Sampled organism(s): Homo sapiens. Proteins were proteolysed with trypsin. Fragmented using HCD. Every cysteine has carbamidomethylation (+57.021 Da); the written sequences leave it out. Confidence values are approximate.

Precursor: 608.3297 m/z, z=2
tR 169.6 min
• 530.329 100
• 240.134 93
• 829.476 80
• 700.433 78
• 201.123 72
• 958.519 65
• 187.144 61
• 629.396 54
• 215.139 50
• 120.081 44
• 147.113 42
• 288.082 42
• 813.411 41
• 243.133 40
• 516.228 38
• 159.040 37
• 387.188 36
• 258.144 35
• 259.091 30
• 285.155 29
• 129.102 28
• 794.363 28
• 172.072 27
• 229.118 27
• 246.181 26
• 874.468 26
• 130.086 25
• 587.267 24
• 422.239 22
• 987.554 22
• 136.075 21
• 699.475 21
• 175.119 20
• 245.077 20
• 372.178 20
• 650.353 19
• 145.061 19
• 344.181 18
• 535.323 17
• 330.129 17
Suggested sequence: [+43.0058]-TLEEAVGNIVK
Posterior probability: 99%
Modified residues: carbamylation on the N-terminus; Calculated monoisotopic mass: 1214.6507 Da; Precursor error: -4.8 ppm; From protein: Coatomer subunit gamma-1 (COPG1, Q9Y678); Taxon: Homo sapiens; Order not shown by the fragments: G7-I9
Peaks accounted for: y1-18 (129.102), y1-17 (130.086), b1 (145.061), y1 (147.113), internal GN (172.072), internal LE-28 (215.139), b2-18 (240.134), internal LE (243.133), y2 (246.181), b2 (258.144), internal EE (259.091), internal GNI (285.155), internal EEA (330.129), internal LEE (372.178), b3 (387.188), b4 (516.228), y5 (530.329), b5 (587.267), y6 (629.396), y7 (700.433), y8 (829.476), y9 (958.519)